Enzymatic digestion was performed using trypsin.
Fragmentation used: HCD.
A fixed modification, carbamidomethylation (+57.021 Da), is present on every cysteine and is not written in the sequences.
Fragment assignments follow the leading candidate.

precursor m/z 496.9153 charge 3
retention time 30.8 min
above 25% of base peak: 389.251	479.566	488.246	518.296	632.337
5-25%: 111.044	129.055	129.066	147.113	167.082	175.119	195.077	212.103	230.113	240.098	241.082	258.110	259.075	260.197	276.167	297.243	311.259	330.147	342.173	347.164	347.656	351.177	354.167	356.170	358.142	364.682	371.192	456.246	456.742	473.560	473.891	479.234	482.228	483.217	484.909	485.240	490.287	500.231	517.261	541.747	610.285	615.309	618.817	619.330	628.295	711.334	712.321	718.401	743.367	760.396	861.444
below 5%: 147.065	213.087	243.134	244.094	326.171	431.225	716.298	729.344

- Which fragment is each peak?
  175.119: y1, 230.113: a2, 240.098: b2-H2O, 241.082: b2-NH3, 243.134: EL internal, 244.094: NE internal, 258.110: b2, 276.167: y2, 354.167: b3-NH3, 371.192: b3, 389.251: y3, 431.225: y7^2, 482.228: b4-H2O, 485.240: QNEL internal, 500.231: b4, 518.296: y4, 610.285: b5-H2O, 615.309: y5-NH3, 628.295: b5, 632.337: y5, 711.334: b6-H2O, 712.321: b6-NH3, 729.344: b6, 743.367: y6-NH3, 760.396: y6, 861.444: y7

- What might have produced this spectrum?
  * QELEQTQNELTR | 99%

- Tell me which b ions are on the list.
  b2, b3, b4, b5 and b6.

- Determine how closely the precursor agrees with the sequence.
  A theoretical m/z of 496.9145 puts the error at +1.7 ppm.

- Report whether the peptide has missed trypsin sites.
  Zero missed sites.

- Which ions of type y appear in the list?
  y1, y2, y3, y4, y5, y6 and y7.